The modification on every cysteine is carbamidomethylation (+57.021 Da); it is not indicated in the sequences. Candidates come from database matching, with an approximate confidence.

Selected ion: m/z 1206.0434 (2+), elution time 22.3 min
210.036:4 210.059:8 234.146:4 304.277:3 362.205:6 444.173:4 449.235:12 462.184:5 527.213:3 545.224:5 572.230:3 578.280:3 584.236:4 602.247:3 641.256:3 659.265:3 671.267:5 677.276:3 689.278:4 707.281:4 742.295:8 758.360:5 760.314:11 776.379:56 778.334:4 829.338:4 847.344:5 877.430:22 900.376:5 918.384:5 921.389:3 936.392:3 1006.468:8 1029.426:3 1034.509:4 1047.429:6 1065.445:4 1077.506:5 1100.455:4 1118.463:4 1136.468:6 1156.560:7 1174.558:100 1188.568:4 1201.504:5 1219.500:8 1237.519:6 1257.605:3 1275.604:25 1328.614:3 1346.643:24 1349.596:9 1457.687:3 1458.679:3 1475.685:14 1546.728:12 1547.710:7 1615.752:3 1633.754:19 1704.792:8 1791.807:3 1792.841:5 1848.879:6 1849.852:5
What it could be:
1. TSGTDTGSASAEATPAETPTESGASK [very high]
Precursor mass error: +4.3 ppm | Explained intensity: 78% | Bonds covered: 17 of 25 | From protein: Uncharacterized protein (TGGT1_244250, S7UEL7) | Protein positions: 495-520 | Neutral mass: 2410.072 Da
Annotation: 234.146 y2 | 362.205 y4 | 444.173 b5-H2O | 449.235 y5 | 462.184 b5 | 545.224 b6-H2O | 578.280 y6 | 602.247 b7-H2O | 689.278 b8-H2O | 707.281 b8 | 758.360 y8-H2O | 760.314 b9-H2O | 776.379 y8 | 847.344 b10-H2O | 877.430 y9 | 918.384 b11-H2O | 936.392 b11 | 1006.468 y10 | 1047.429 b12-H2O | 1065.445 b12 | 1077.506 y11 | 1118.463 b13-H2O | 1136.468 b13 | 1156.560 y12-H2O | 1174.558 y12 | 1219.500 b14-H2O | 1237.519 b14 | 1257.605 y13-H2O | 1275.604 y13 | 1346.643 y14 | 1457.687 y15-H2O | 1458.679 y15-H2O 13C | 1475.685 y15 | 1546.728 y16 | 1615.752 y17-H2O | 1633.754 y17 | 1704.792 y18 | 1791.807 y19

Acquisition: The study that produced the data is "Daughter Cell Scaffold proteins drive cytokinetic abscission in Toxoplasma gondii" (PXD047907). The sample was prepared from Toxoplasma gondii GT1. Sample details: material: tachyzoites. Protease used: trypsin. The mass spectrometer was Q Exactive.